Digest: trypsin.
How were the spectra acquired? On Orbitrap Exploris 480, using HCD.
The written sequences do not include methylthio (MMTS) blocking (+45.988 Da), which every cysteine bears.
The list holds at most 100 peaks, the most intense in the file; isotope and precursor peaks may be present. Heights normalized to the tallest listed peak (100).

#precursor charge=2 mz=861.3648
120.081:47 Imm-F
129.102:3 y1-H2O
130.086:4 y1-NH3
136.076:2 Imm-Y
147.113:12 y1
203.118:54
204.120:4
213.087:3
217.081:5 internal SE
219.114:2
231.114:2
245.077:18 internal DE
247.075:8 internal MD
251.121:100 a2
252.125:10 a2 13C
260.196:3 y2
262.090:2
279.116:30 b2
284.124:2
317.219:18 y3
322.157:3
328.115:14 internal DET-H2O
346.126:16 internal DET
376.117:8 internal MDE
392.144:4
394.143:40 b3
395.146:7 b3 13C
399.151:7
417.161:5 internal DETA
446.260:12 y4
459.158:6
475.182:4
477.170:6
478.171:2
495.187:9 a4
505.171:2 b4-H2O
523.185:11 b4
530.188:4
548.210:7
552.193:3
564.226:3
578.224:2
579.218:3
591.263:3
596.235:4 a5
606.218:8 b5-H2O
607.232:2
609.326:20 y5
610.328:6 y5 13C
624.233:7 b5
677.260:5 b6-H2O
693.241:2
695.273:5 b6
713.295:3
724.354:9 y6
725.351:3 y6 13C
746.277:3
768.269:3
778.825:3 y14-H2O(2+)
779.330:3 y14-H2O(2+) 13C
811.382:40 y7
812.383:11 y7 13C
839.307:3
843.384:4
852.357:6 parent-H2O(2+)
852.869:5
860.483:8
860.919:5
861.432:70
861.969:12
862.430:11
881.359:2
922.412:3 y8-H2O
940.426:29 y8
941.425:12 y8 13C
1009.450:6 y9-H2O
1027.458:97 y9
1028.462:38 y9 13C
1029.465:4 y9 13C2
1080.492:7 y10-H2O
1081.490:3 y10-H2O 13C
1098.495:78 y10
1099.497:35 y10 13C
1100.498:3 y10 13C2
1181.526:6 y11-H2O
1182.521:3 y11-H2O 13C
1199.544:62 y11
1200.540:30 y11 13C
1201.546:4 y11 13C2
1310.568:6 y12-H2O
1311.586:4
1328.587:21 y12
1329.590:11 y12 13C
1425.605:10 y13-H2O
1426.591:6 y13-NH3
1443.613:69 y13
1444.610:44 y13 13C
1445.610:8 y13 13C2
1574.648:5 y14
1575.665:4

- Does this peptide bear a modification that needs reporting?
  No reportable modification.

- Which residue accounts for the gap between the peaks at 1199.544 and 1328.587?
  Between the peaks lies a gap of 129.043, matching glutamate (E), for which the residue mass is 129.043.

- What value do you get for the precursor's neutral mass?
  In daltons, 1720.715, from (m/z − 1.00728) × 2.

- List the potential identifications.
  1) FMDETASESDYEGIK | 99%